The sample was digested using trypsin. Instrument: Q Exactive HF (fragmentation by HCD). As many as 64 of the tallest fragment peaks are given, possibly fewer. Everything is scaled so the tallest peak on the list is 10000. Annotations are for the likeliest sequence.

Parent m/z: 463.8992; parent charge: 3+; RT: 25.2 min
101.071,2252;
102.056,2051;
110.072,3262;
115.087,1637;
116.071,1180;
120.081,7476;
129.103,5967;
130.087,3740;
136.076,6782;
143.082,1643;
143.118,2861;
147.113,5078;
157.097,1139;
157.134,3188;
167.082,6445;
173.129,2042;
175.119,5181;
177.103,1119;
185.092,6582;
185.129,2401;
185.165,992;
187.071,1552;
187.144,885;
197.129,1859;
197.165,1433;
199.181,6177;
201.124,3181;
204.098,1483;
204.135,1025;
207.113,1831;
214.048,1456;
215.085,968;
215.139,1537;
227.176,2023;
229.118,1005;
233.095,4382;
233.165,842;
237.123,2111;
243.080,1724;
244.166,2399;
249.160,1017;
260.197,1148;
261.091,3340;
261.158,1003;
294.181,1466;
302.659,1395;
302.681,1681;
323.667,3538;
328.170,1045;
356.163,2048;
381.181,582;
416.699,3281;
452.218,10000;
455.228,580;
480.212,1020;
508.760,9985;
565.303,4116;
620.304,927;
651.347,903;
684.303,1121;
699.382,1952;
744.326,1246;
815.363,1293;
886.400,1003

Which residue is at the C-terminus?
Arginine, R.

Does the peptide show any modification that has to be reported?
No modification to report.

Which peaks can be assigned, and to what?
175.119 y1, 323.667 y5^2+, 381.181 y6^2+, 416.699 y7^2+, 452.218 y8^2+, 508.760 y9^2+, 565.303 y10^2+, 261.091 b2, 744.326 y6-17, 815.363 y7-17, 886.400 y8-17, 243.080 b2-18, 356.163 b3-18, 102.056 a1, 233.095 a2

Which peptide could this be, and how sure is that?
EMILAADEEGRR
Confidence: high
Alternatives: n/a

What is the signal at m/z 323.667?
m/z 323.667 represents y5^2+, namely the last 5 residues (EEGRR), charge 2+.

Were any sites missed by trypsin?
The chain stayed uncut after R11, which makes 1.

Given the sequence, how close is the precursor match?
The calculated m/z equals 463.8979; accordingly, the error equals +2.8 ppm.